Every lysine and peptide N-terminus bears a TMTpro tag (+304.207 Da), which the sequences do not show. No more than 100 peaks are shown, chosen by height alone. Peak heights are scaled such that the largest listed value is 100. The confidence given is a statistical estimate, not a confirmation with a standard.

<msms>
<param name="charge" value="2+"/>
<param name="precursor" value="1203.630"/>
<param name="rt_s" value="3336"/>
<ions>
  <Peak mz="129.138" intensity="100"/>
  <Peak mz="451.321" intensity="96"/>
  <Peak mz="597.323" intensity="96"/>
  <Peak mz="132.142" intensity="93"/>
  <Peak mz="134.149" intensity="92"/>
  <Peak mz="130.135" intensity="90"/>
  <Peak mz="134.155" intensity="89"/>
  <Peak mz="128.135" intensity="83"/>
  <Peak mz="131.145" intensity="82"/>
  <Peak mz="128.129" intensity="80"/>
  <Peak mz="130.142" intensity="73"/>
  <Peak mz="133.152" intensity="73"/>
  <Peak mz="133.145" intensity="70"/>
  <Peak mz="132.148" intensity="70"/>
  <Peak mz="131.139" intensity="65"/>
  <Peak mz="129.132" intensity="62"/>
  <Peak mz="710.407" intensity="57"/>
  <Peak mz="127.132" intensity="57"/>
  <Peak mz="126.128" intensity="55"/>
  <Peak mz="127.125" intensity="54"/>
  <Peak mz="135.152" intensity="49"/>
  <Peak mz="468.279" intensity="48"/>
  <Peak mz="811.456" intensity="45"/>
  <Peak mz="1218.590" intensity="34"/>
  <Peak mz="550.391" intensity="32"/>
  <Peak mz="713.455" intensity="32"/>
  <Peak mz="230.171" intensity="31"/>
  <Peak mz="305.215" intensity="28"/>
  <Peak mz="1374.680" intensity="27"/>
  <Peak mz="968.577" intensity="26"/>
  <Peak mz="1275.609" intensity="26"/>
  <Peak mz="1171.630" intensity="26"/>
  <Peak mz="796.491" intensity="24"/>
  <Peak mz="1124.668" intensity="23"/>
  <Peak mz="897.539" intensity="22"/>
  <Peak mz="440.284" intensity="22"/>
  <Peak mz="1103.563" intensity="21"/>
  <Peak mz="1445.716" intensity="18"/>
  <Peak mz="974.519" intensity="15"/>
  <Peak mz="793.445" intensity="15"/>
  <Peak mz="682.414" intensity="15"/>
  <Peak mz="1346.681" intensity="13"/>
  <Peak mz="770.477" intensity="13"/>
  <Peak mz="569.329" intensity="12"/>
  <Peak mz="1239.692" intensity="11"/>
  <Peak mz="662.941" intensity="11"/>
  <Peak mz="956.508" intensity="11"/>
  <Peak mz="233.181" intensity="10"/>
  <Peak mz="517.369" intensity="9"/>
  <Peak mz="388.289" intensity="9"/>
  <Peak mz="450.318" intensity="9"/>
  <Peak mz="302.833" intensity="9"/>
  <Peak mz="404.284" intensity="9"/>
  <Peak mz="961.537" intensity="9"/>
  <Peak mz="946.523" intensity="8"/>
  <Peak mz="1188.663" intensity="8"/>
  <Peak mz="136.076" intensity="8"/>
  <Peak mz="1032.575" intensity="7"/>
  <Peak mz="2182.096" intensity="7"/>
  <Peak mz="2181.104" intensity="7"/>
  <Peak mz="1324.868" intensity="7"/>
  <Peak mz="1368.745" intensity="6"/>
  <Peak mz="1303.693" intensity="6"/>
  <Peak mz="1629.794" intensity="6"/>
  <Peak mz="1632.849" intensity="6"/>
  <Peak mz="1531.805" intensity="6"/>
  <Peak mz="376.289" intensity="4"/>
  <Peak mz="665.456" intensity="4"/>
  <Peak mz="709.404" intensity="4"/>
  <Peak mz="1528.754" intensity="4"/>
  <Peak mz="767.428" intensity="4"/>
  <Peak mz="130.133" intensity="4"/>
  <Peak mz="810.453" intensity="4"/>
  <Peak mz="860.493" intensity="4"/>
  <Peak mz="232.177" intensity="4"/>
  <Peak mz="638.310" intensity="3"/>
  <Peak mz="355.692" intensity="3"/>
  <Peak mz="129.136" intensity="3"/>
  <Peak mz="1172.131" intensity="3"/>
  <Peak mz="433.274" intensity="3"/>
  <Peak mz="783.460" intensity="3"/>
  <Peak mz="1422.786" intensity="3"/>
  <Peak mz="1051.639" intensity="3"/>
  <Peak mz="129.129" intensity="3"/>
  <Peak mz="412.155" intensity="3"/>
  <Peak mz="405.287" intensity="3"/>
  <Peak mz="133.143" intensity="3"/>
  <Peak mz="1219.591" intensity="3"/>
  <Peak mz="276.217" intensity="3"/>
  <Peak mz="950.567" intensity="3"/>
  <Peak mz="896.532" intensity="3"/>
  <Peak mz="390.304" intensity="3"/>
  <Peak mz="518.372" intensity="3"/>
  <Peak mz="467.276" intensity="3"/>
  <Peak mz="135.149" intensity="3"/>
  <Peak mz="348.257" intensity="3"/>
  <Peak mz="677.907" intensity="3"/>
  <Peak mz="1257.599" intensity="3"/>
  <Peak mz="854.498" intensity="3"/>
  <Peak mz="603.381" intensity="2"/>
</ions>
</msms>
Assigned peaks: y1 +K (451.32), y2 +V (550.39), y3 +Y (713.46), y4 +M(+15.99) (860.49), y5 +T (961.54), y6 +A (1032.58), y8 +GV (1188.66), y9 +D (1303.69), b1 +Y (468.28), b2 +E (597.32), b3 +I (710.41), b4 +T (811.46), b5 +Y (974.52), b6 +E (1103.56), b7 +D (1218.59), b8 +G (1275.61), b9 +V (1374.68), b10 +A (1445.72), y4-CH4SO (796.49), y5-CH4SO (897.54), y6-CH4SO (968.58), y8-CH4SO (1124.67), y8-NH3 (1171.63), y9-CH4SO (1239.69), y10-CH4SO (1368.75), y11-CH4SO (1531.81), y12-CH4SO (1632.85), b4-H2O (793.45), b5-H2O (956.51), b8-H2O (1257.60), b11-H2O (1528.75), b12-CH4SO (1629.79), a1 (440.28), a2 (569.33), a3 (682.41), a4 (783.46), a5 (946.52), a9 (1346.68), int TM(+15.99)Y (412.16), Y immonium (136.08), cleaved tag (305.22), reporter (126.13), reporter (127.13), reporter (127.13), reporter (128.13), reporter (128.14), reporter (129.13), reporter (129.13), reporter (129.14), reporter (129.14), reporter (130.13), reporter (130.14), reporter (130.14), reporter (131.14), reporter (131.15), reporter (132.14), reporter (132.15), reporter (133.14), reporter (133.15), reporter (133.15), reporter (134.15), reporter (134.16), reporter (135.15), reporter (135.15), b7 M+1 (1219.59)
Call: YEITYEDGVATM(+15.99)YVK
Confidence: 0.99
Modifications: oxidation on M12
Chemical formula: C97[13C]14H170N18[15N]4O34S
Calculated monoisotopic mass: 2405.2322 Da
Share of listed intensity explained: 92%
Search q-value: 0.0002
Taxon: Mus musculus
Observed mass: 2405.245 Da
Order taken from the database: none

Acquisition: Sample origin: Mus musculus. The sample: material: heart tissue; fraction: 31. The protease used was trypsin. Instrument: Q Exactive HF (fragmentation by HCD).